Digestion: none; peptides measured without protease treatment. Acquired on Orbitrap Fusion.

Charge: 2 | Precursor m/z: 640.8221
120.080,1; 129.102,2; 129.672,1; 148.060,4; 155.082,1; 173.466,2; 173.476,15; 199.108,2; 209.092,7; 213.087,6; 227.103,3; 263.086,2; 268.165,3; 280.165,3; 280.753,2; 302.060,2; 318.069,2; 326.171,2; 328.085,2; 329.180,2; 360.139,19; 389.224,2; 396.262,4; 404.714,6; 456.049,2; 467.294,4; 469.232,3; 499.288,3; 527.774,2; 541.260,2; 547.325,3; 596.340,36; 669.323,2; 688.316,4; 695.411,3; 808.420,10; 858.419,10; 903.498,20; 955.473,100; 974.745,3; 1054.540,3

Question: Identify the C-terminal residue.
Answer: It is glutamate (E).

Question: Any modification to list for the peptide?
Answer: No, nothing to report.

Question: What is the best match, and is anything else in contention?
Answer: EPVPGIKAEPDE [99%]

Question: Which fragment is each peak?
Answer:
y9	955.473
internal PGIKAE	596.340
b9-H2O	903.498
y3	360.139
y8	858.419
b2-H2O	209.092
internal PD	213.087
y1	148.060
y6	688.316
internal PGIK	396.262
internal PGIKA	467.294
internal PGI	268.165
b2	227.103
y9-H2O++	469.232
y10	1054.540
a2	199.108
b3	326.171
y10++	527.774
internal KAE	329.180
y2	263.086
internal PG	155.082

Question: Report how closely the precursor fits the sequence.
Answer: Theoretical m/z 640.8221; mass error 0.0 ppm.

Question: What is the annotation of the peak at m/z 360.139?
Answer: The identity of the m/z 360.139 peak is y3: the last 3 residues (PDE), charge 1+.

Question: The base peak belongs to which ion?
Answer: The ion y9 gives the peak at m/z 955.473; it corresponds to the last 9 residues (PGIKAEPDE), charge 1+.

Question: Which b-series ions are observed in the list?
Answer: b2 and b3.